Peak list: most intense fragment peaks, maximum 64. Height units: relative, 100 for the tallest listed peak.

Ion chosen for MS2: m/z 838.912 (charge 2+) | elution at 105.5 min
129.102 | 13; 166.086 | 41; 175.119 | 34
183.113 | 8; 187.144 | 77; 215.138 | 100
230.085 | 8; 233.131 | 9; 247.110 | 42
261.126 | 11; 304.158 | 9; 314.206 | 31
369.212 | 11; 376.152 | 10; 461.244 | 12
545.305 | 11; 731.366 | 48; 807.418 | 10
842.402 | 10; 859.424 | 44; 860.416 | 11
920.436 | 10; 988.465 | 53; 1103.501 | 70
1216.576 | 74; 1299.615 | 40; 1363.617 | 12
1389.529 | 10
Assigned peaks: [(175.119, "y1"), (304.158, "y2"), (545.305, "y4"), (731.366, "y6"), (859.424, "y7"), (988.465, "y8"), (1103.501, "y9"), (1216.576, "y10"), (1363.617, "y11"), (215.138, "b2"), (314.206, "b3"), (461.244, "b4"), (842.402, "y7-NH3"), (1299.615, "y11-CH4SO"), (187.144, "a2"), (233.131, "int. M[+15.9949]L-CO"), (247.110, "int. VM[+15.9949]"), (261.126, "int. M[+15.9949]L"), (376.152, "int. M[+15.9949]LD")]
Putative peptide: TLVM[+15.9949]LDEQGEQLER
Reliability: 99%
Mods: oxidation on M4
Monoisotopic mass: 1675.8087 Da
Intensity explained: 85%
Neutral mass: 1675.809 Da
Order taken from the database: T1-L2, G9-E10, Q11-L12

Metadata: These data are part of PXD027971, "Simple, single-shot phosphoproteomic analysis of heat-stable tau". Species in the dataset: Macaca mulatta and Rattus norvegicus. Sample conditions: material: dorsolateral prefrontal cortex; time: 7 years of age; age group: young; extract: heat-stable fraction, total lysate (unenriched). The proteins had been digested by trypsin. Mass spectrometer used: Q Exactive.